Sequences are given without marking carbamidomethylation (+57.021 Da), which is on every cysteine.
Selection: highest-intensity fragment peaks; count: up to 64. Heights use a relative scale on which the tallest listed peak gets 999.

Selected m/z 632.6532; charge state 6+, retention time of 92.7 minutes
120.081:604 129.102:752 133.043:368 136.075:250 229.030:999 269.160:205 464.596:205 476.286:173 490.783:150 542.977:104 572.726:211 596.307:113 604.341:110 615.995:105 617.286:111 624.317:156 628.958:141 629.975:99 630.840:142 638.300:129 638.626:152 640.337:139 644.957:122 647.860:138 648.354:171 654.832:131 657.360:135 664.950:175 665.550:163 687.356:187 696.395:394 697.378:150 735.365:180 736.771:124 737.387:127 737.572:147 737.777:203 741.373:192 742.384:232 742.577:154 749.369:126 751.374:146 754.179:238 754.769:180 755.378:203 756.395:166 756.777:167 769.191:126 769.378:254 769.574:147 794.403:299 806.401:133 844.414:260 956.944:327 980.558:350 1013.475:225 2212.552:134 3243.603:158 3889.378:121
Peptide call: KSKDYEFM[Oxidation]WNPHLGYILTCPSNLGTGLRAGVHI
Probability: 90%
Elemental formula: C171H260N46O48S2 | Calculated mass: 3789.8760 Da | Intensity explained: 29% | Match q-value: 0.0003 | Protein match: Creatine kinase B-type (CKB, P12277) | Neutral mass: 3789.876 Da
Peaks accounted for: [(120.081, "F immonium"), (133.043, "C(cam) immonium"), (136.075, "Y immonium"), (269.160, "y2"), (464.596, "y14+++"), (490.783, "y10++"), (604.341, "y12++"), (638.300, "b15+++"), (647.860, "y13++"), (696.395, "y14++"), (751.374, "b6"), (956.944, "b15++"), (980.558, "y10"), (1013.475, "b16++")]

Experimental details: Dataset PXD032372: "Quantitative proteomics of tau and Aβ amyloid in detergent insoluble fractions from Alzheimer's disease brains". The analysed material came from Homo sapiens. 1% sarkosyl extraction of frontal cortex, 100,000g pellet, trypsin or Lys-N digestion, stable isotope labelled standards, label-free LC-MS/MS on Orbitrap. Proteins were subjected to digestion with Lys-N. Fragment spectra were generated by HCD and measured on Orbitrap Eclipse.